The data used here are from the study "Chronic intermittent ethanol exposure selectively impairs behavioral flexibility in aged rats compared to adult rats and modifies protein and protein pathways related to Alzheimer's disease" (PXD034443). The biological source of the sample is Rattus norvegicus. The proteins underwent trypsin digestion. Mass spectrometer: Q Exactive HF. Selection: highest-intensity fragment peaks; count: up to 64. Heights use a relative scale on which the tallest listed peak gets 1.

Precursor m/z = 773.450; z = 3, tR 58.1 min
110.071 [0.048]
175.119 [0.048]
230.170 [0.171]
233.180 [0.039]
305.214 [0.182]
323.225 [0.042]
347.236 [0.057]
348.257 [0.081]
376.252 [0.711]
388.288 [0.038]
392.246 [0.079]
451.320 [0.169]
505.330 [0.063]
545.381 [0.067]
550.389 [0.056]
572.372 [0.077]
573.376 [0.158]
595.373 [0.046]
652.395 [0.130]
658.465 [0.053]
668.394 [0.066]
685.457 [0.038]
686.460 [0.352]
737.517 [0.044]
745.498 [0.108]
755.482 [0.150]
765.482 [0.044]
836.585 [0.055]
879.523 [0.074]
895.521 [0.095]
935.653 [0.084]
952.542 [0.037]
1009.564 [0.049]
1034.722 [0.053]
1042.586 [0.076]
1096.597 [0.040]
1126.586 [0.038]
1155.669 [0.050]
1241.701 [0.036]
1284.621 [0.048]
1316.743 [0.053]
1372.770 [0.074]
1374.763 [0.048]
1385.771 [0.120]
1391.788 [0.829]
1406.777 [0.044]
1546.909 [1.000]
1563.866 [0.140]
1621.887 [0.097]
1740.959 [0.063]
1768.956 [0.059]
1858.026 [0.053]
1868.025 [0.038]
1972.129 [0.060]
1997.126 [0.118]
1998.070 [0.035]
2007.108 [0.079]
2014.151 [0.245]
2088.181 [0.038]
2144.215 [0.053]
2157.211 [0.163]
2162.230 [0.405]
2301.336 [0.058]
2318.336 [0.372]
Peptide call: (tmtpro)-K(tmtpro)VVVC(cam)DN(-nh3)GTGFVK(tmtpro) (25%); else none of these (75%)
Precursor neutral mass: 2317.328 Da
Interpreted peaks:
110.071 [0.048] = ?
175.119 [0.048] = ?
230.170 [0.171] = ?
233.180 [0.039] = ?
305.214 [0.182] = whole tag
323.225 [0.042] = ?
347.236 [0.057] = ?
348.257 [0.081] = ?
376.252 [0.711] = ?
388.288 [0.038] = ?
392.246 [0.079] = ?
451.320 [0.169] = y1
505.330 [0.063] = ?
545.381 [0.067] = ?
550.389 [0.056] = y2
572.372 [0.077] = ?
573.376 [0.158] = ?
595.373 [0.046] = ?
652.395 [0.130] = ?
658.465 [0.053] = ?
668.394 [0.066] = ?
685.457 [0.038] = ?
686.460 [0.352] = ?
737.517 [0.044] = b1
745.498 [0.108] = ?
755.482 [0.150] = ?
765.482 [0.044] = ?
836.585 [0.055] = b2
879.523 [0.074] = ?
895.521 [0.095] = y6-NH3
935.653 [0.084] = b3
952.542 [0.037] = ?
1009.564 [0.049] = y7
1034.722 [0.053] = b4
1042.586 [0.076] = ?
1096.597 [0.040] = ?
1126.586 [0.038] = ?
1155.669 [0.050] = ?
1241.701 [0.036] = ?
1284.621 [0.048] = y9
1316.743 [0.053] = ?
1372.770 [0.074] = ?
1374.763 [0.048] = ?
1385.771 [0.120] = ?
1391.788 [0.829] = ?
1406.777 [0.044] = ?
1546.909 [1.000] = ?
1563.866 [0.140] = ?
1621.887 [0.097] = b10
1740.959 [0.063] = a11
1768.956 [0.059] = b11
1858.026 [0.053] = ?
1868.025 [0.038] = b12
1972.129 [0.060] = ?
1997.126 [0.118] = ?
1998.070 [0.035] = ?
2007.108 [0.079] = ?
2014.151 [0.245] = ?
2088.181 [0.038] = ?
2144.215 [0.053] = ?
2157.211 [0.163] = ?
2162.230 [0.405] = ?
2301.336 [0.058] = ?
2318.336 [0.372] = p